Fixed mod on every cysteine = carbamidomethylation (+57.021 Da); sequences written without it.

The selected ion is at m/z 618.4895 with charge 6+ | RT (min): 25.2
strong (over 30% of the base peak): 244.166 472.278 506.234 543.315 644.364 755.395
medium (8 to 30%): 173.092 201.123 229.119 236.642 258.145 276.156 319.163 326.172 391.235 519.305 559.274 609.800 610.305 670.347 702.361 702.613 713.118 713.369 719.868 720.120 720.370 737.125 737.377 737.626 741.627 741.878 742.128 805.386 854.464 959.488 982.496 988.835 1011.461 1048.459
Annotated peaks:
472.278	y4
644.364	y6
543.315	y5
755.395	b7
236.642	y4^2
854.464	b8
559.274	b5
276.156	y2
258.145	y2-H2O
201.123	int VT
326.172	int PVE
229.119	int VE
173.092	int TA
959.488	b26^3
Match: KTEEAPVVVEEEKKPEAEEEKPAVEASVTAPVEK [0.60]; else something else [0.40]
Measured neutral mass: 3704.893 Da

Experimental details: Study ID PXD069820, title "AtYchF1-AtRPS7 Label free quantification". The sample analysed here came from Arabidopsis thaliana. Total protein from 11-day-old whole seedlings, chloroform-methanol precipitation, urea lysis, DTT/iodoacetamide, overnight tryptic digestion, C18 desalting; label-free LC-MS/MS on an Orbitrap Fusion Lumos. The sample: material: whole seedlings; time: 11 days old. Digest: trypsin. The peptide ions were fragmented by HCD; the mass spectrometer was Orbitrap Fusion Lumos.